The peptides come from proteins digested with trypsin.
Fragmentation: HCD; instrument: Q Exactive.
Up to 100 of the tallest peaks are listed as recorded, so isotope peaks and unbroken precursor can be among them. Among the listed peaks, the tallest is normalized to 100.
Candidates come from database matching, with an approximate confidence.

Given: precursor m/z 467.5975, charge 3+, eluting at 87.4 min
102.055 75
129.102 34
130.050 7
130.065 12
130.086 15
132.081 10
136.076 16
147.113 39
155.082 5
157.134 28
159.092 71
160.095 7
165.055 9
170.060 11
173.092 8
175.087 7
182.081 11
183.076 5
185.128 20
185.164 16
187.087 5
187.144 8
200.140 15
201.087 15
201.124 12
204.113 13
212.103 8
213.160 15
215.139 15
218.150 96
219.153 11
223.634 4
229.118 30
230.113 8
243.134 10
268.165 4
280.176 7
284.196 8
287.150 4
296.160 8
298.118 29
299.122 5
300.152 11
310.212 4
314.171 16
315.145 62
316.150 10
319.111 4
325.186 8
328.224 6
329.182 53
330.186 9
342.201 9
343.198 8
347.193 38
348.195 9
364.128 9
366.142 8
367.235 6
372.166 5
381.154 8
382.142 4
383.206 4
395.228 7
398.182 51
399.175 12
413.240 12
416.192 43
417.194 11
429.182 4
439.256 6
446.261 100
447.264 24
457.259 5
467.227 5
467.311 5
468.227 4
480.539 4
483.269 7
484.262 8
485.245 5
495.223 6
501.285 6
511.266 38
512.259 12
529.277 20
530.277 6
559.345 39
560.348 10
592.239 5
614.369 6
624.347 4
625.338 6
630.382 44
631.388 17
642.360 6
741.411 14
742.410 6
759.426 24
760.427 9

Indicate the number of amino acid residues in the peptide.
Its length is 12 residues.

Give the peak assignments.
y1 at 147.113; y2 at 218.150; y3 at 347.193; y4 at 446.261; y4 2+ at 223.634; y5 at 559.345; y5 2+ at 280.176; y6 at 630.382; y7 at 759.426; b2 at 315.145; b3 at 416.192; b4 at 529.277; b5 at 642.360; y1-H2O at 129.102; y1-NH3 at 130.086; y2-H2O at 200.140; y2-NH3 at 201.124; y3-H2O at 329.182; y7-H2O at 741.411; b2-NH3 at 298.118; b3-H2O at 398.182; b4-H2O at 511.266; b5-H2O at 624.347; b5-NH3 at 625.338; a2 at 287.150; a4 at 501.285; a5 at 614.369; int(AI-CO) at 157.134; int(EA-CO) at 173.092; int(EA-H2O) at 183.076; int(AI) at 185.128; int(IV-CO) at 185.164; int(TL-CO) at 187.144; int(EA) at 201.087; int(QT-H2O) at 212.103; int(IV) at 213.160; int(TL) at 215.139; int(VE) at 229.118; int(QT) at 230.113; int(IE) at 243.134; int(AIV) at 284.196; int(IEA-H2O) at 296.160; int(TLI-H2O) at 310.212; int(IEA) at 314.171; int(QTL-H2O) at 325.186; int(TLI) at 328.224; int(IVE) at 342.201; int(QTL) at 343.198; int(EAIV) at 413.240; Imm-E at 102.055; Imm-W at 159.092; Imm-W isotope at 160.095; y2 isotope at 219.153; b2-NH3 isotope at 299.122; b2 isotope at 316.150; y3-H2O isotope at 330.186; y3 isotope at 348.195; b3 isotope at 417.194; y4 isotope at 447.264; b4 isotope at 530.277; y5 isotope at 560.348; y6 isotope at 631.388; y7-H2O isotope at 742.410; y7 isotope at 760.427

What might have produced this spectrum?
WQTLIEAIVEAK
ID confidence: firm, 99%

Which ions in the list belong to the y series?
y1, y2, y3, y4, y5, y6 and y7.

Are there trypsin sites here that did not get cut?
It has none.

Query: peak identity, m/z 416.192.
mz=416.192; ion=b3; description=the first 3 residues (WQT), charge 1+